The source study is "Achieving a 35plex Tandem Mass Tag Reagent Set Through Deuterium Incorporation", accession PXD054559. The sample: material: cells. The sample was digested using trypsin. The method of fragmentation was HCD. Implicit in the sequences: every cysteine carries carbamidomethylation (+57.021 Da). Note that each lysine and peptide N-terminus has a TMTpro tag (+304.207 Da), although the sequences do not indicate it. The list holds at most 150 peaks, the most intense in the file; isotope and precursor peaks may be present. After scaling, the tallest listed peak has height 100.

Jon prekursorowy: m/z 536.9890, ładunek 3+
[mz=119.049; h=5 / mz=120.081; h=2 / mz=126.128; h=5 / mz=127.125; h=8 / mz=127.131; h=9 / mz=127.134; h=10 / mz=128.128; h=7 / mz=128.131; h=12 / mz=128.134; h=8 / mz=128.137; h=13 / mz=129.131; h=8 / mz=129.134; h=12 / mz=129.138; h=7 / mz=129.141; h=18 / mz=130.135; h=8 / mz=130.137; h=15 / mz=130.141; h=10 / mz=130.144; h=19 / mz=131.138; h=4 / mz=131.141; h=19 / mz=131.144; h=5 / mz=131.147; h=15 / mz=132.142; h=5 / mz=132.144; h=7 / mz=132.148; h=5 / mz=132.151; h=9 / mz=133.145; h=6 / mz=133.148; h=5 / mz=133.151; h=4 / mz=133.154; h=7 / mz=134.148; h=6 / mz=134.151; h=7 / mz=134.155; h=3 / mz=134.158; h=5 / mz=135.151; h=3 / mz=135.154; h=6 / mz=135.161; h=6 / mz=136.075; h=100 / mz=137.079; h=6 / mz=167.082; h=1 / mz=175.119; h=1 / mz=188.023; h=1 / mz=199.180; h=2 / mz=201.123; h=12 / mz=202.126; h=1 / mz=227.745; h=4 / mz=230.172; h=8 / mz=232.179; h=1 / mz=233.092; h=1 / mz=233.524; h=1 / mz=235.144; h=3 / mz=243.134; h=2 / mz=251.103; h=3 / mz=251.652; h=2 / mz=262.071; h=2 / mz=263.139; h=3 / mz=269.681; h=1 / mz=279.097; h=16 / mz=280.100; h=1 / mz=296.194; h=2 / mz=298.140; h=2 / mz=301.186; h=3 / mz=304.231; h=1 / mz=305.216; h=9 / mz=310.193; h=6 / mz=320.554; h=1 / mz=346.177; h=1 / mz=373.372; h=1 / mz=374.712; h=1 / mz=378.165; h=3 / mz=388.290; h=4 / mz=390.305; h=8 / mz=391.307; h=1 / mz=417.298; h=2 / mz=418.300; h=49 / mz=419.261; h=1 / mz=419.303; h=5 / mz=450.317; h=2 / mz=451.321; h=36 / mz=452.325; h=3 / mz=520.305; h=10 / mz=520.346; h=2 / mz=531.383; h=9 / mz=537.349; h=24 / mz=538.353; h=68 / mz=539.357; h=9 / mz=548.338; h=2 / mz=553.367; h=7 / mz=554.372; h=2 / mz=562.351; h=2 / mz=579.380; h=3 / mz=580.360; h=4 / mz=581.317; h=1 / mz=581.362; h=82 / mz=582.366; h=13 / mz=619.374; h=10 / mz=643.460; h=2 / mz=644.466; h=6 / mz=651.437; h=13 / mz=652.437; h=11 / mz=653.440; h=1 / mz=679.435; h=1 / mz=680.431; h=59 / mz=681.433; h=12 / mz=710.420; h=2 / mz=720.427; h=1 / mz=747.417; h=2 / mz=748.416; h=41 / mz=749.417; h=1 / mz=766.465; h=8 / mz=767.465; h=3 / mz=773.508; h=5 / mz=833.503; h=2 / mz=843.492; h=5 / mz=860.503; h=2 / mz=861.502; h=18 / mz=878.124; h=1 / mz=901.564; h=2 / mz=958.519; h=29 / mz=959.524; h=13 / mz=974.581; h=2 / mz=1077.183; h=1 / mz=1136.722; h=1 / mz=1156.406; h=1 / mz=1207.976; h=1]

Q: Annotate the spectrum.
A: [(451.321, "y1 +K"), (269.681, "y2++ +S"), (651.437, "y3 +L"), (766.465, "y4 +D"), (418.300, "b1 +L"), (581.362, "b2 +Y"), (680.431, "b3 +V"), (843.492, "b4 +Y"), (958.519, "b5 +D"), (520.346, "y2-H2O"), (390.305, "a1"), (553.367, "a2"), (201.123, "internal LS"), (235.144, "internal YV-CO"), (251.103, "internal YD-CO"), (263.139, "internal YV"), (279.097, "internal YD"), (378.165, "internal VYD"), (136.075, "imm(Y)"), (305.216, "whole tag"), (126.128, "reporter"), (127.125, "reporter"), (127.131, "reporter"), (127.134, "reporter"), (128.128, "reporter"), (128.131, "reporter"), (128.134, "reporter"), (128.137, "reporter"), (129.131, "reporter"), (129.134, "reporter"), (129.138, "reporter"), (129.141, "reporter"), (130.135, "reporter"), (130.137, "reporter"), (130.141, "reporter"), (130.144, "reporter"), (131.138, "reporter"), (131.141, "reporter"), (131.144, "reporter"), (131.147, "reporter"), (132.142, "reporter"), (132.144, "reporter"), (132.148, "reporter"), (132.151, "reporter"), (133.145, "reporter"), (133.148, "reporter"), (133.151, "reporter"), (133.154, "reporter"), (134.148, "reporter"), (134.151, "reporter"), (134.155, "reporter"), (134.158, "reporter"), (135.151, "reporter"), (135.154, "reporter"), (135.161, "reporter"), (137.079, "imm(Y) isotope"), (202.126, "internal LS isotope"), (280.100, "internal YD isotope"), (391.307, "a1 isotope"), (419.303, "b1 isotope"), (452.325, "y1 isotope"), (554.372, "a2 isotope"), (582.366, "b2 isotope"), (681.433, "b3 isotope"), (767.465, "y4 isotope"), (959.524, "b5 isotope")]

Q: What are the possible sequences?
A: LYVYDLSK
Certainty: 0.99
Other contenders: none

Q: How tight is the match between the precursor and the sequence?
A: m/z calculated: 536.9879. Resulting error: +2.0 ppm.

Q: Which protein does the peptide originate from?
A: Desumoylating isopeptidase 1 (DESI1, Q6ICB0), residues 11 to 18.

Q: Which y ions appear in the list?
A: y1, y2, y3 and y4.

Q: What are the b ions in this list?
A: b1, b2, b3, b4 and b5.